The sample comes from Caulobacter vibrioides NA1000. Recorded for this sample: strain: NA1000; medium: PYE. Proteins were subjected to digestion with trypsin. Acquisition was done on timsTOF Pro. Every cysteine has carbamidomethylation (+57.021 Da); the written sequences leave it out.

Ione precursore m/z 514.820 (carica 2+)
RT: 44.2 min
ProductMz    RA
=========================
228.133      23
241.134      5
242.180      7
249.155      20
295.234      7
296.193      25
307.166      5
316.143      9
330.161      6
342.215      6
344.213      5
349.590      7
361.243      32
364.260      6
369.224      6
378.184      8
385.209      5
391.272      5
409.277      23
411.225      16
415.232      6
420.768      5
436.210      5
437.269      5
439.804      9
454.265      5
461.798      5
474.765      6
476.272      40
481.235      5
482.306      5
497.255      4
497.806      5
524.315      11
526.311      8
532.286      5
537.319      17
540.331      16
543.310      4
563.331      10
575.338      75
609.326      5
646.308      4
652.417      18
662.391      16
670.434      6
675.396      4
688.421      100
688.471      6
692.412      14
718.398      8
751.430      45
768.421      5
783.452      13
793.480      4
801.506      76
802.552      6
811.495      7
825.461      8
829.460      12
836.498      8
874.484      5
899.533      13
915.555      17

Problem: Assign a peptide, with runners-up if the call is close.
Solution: LNLLVDTLK - 0.99

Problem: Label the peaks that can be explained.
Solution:
361.243: y3
476.272: y4
575.338: y5
688.421: y6
801.506: y7
915.555: y8
228.133: b2
344.213: y3-NH3
437.269: b4-NH3
751.430: b7-H2O

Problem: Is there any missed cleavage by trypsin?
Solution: No missed sites.

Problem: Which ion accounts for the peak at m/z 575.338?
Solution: The ion observed at m/z 575.338 is y5. It represents the last 5 residues (VDTLK), charge 1+.